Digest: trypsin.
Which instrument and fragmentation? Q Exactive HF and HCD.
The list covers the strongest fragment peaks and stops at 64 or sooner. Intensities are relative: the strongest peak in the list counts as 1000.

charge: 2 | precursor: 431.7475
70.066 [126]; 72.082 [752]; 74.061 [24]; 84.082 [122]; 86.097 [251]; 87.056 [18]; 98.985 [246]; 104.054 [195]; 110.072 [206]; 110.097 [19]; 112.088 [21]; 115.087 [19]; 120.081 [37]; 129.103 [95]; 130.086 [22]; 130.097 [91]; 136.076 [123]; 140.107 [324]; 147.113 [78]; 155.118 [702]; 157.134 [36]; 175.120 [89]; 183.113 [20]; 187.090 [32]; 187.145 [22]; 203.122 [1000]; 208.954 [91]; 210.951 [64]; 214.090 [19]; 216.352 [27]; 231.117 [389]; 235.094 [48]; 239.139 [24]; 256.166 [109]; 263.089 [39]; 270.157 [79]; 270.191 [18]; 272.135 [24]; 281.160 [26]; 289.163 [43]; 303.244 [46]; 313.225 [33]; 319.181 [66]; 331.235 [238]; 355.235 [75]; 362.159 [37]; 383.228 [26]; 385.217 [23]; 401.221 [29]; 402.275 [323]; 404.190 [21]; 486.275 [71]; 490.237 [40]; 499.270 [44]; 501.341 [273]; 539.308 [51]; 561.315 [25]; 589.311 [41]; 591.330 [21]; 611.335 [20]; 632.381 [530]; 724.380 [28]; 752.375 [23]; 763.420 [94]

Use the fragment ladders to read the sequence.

A precursor at m/z 431.7475 with charge 2+ means a neutral mass of 861.480 Da.

Series: y; read from: C-terminus; start: water plus a proton (19.018):
y1 147.113: +128.095 = K
y 331.235: +184.122 = tentatively A + L/I, order unknown
y 402.275: +71.040 = A
y 501.341: +99.066 = V
y 632.381: +131.040 = M
y 763.420: +131.039 = M
Step from the final y ion to the whole peptide (MH+): 99.07 = V

From the N-terminus, the b series, with one proton (1.007) as its origin:
b2 231.117: +230.110 = tentatively E + T, or M + V, order unknown
b3 362.159: +131.042 = M

The steps fix VMMVA<184.122>K, where a mass stands for residues that they leave open.

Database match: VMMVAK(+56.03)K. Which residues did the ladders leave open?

- K(+56.03): calculated 184.121, observed 184.122
The whole peptide comes to 861.482 Da, against 861.480 measured.

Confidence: 90%
Ion assignments: 147.113 y1, 331.235 y2, 402.275 y3, 501.341 y4, 632.381 y5, 763.420 y6, 231.117 b2, 362.159 b3, 129.103 y1-H2O, 130.086 y1-NH3, 313.225 y2-H2O, 203.122 a2, 235.094 int MM-CO, 256.166 int AK(+56.03), 263.089 int MM, 355.235 int VAK(+56.03), 486.275 int MVAK(+56.03), 72.082 imm. V, 84.082 imm. K-NH3, 104.054 imm. M